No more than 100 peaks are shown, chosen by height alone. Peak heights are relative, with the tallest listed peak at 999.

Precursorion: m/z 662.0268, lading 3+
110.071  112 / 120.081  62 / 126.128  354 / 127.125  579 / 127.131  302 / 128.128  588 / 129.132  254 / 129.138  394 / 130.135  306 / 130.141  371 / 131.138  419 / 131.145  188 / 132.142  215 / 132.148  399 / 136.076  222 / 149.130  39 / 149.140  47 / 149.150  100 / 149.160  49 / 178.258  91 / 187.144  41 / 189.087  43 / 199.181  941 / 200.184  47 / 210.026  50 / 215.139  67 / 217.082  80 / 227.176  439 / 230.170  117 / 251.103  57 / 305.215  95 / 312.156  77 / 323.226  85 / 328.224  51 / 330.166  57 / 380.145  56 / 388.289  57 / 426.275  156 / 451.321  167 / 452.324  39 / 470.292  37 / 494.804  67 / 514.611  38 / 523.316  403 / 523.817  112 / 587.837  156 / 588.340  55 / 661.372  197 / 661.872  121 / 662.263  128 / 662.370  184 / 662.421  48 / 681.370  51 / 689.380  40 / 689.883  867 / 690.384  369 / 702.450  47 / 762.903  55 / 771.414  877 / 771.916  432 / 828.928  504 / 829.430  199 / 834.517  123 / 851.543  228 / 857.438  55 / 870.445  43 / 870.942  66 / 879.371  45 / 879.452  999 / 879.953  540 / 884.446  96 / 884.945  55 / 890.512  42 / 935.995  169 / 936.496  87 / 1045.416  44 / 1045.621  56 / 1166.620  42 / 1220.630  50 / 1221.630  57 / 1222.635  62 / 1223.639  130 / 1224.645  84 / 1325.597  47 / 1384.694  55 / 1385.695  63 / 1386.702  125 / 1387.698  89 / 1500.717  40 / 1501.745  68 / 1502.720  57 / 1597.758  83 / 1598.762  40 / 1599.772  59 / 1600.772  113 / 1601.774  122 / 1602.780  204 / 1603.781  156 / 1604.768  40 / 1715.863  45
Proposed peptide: ILTDYGFEGHPFRK(+304.21) 0.99
Modifications: a TMTpro tag on K14
Formula: C87[13C]7H139N21[15N]2O24
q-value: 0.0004
Taxon: Mus musculus
Neutral mass: 1983.059 Da
Residues whose order the peaks leave open: G6-F7, P11-R13
Peaks accounted for:
879.45  y12²⁺
199.18  a2
771.41  y10²⁺
689.88  y9²⁺
128.13  tag reporter
127.13  tag reporter
879.95  y12²⁺ 13C
828.93  y11²⁺
227.18  b2
771.92  y10²⁺ 13C
131.14  tag reporter
523.32  y6²⁺
132.15  tag reporter
129.14  tag reporter
130.14  tag reporter
690.38  y9²⁺ 13C
126.13  tag reporter
130.14  tag reporter
127.13  tag reporter
129.13  tag reporter
851.54  y4
136.08  Y immonium
132.14  tag reporter
829.43  y11²⁺ 13C
131.15  tag reporter
936.00  y13²⁺
451.32  y1
426.28  y4²⁺
587.84  y7²⁺
834.52  y4-NH3
523.82  y6²⁺ 13C
110.07  H immonium
305.22  tag ion
936.50  y13²⁺ 13C
217.08  internal TD
312.16  internal LTD-H2O
494.80  y5²⁺
215.14  internal LT
870.94  y12-NH3²⁺
120.08  F immonium
330.17  internal LTD
1045.62  y6
380.15  internal TDY
588.34  y7²⁺ 13C
762.90  y10-NH3²⁺
681.37  y9-NH3²⁺
328.22  b3
200.18  a2 13C
870.45  y12-H2O²⁺
189.09  internal TD-CO
187.14  internal LT-CO
452.32  y1 13C

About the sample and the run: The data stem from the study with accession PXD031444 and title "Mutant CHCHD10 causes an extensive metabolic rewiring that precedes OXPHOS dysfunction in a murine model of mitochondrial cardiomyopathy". Organism of origin: Mus musculus. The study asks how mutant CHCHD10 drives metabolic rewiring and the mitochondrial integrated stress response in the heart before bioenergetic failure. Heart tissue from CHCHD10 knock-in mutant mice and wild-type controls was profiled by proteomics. The sample: material: heart. The proteins underwent trypsin digestion. MS instrument: Orbitrap Fusion Lumos | fragmentation: HCD.